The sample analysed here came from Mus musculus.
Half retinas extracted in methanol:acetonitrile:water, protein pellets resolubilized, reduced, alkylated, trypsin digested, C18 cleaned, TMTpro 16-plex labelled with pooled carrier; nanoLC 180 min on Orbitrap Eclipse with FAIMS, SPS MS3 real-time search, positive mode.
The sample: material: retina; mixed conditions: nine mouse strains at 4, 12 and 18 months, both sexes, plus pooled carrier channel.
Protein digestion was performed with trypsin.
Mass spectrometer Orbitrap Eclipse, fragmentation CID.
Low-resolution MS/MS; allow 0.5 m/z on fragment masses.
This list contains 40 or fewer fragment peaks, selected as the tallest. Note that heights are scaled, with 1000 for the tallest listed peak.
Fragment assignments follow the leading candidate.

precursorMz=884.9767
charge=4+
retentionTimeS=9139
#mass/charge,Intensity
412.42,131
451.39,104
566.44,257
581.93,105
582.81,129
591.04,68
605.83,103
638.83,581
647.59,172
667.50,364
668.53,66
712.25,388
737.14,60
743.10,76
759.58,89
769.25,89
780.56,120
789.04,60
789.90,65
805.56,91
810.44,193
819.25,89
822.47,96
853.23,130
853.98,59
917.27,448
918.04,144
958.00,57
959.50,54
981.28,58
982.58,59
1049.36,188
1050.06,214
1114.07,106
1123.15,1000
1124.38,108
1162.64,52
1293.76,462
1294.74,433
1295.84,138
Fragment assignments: y1 at 451.39; y2 at 566.44; y3 at 667.50; y4 at 780.56; y8++ at 605.83; y10++ at 712.25; y12++ at 819.25; y14++ at 917.27; y15++ at 981.28; b9++ at 591.04; b10 at 1293.76; b10++ at 647.59; b12++ at 789.04; b13++ at 853.23; b9-H2O at 1162.64; b17-H2O++ at 1049.36; a6 at 805.56; y3 13C at 668.53; b10 13C at 1294.74
Leading candidate: (+304.21)-LVGSTADMTLPWQPVTLPDPEGFLTDK(+304.21)
Certainty: probable, 90%
Mods: a TMTpro tag on the N-terminus and a TMTpro tag on K27
Chemical formula: C149[13C]14H256N32[15N]4O48S
Monoisotopic mass: 3535.8770 Da
Error: +0.2 ppm
Source protein: Interferon regulatory factor 3 (Irf3, P70671)
Precursor neutral mass: 3535.878 Da
Order not fixed by the main ion series: L1-T9, P11-W12, P14-V15, T16-L17, P18-D19, P20-F23